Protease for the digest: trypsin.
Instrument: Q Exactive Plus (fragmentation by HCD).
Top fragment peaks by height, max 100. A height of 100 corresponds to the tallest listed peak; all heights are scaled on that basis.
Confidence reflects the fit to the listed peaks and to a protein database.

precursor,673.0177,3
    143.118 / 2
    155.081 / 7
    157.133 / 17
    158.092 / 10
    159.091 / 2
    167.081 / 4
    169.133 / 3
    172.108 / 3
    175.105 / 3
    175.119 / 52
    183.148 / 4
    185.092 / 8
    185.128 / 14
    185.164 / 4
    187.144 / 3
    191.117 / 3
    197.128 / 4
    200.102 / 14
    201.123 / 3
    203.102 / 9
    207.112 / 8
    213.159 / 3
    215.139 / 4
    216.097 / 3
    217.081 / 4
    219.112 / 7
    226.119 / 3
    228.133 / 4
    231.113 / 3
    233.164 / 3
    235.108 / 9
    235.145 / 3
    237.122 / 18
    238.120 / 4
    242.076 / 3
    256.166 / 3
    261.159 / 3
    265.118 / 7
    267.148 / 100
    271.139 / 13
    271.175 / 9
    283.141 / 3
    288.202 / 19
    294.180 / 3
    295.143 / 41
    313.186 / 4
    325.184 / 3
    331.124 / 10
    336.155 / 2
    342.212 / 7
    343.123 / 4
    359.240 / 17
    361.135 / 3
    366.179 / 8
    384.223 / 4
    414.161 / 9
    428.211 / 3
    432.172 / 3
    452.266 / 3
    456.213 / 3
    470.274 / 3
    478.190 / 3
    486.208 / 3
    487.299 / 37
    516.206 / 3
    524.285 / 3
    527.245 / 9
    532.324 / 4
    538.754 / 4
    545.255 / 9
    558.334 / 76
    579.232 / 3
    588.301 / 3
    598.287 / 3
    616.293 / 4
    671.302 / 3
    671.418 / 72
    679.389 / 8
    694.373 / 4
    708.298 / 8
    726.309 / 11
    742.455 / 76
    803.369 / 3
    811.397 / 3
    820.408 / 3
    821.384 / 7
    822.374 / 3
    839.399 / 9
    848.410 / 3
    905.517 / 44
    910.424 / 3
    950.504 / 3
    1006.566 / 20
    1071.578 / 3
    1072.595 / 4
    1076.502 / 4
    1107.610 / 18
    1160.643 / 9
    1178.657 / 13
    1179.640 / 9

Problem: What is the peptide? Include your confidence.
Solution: FFAGSDTLATTYALAQAIR 99%

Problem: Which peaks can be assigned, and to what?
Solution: a2 (267.148), y5 (558.334), y7 (742.455), y6 (671.418), y1 (175.119), y8 (905.517), b2 (295.143), y4 (487.299), y9 (1006.566), y2 (288.202), y10 (1107.610), int. TY-CO (237.122), int. LA-CO (157.133), y3 (359.240), int. AQ (200.102), int. LA (185.128), y11 (1178.657), int. AQA (271.139), b7 (726.309), y1-NH3 (158.092), int. AGSD (331.124), b8 (839.399), y11-H2O (1160.643), int. TT (203.102), int. YA (235.108), y2-NH3 (271.175), int. TT-H2O (185.092), b7-H2O (708.298), b3 (366.179), int. YA-CO (207.112), int. FA (219.112), int. TY (265.118), y3-NH3 (342.212), b8-H2O (821.384), int. ALAQ (384.223), int. DT (217.081), int. TL-H2O (197.128), int. LAQ (313.186), int. TL (215.139), int. TL-CO (187.144), y4-NH3 (470.274), int. AGS (216.097), int. GSDT (361.135), int. ALA (256.166), b9 (910.424), a8 (811.397), int. AQ-CO (172.108), int. FA-CO (191.117), int. TYA (336.155)

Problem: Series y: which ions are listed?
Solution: y1, y2, y3, y4, y5, y6, y7, y8, y9, y10 and y11.

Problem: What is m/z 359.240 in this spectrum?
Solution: At m/z 359.240: y3, corresponding to the last 3 residues (AIR), charge 1+.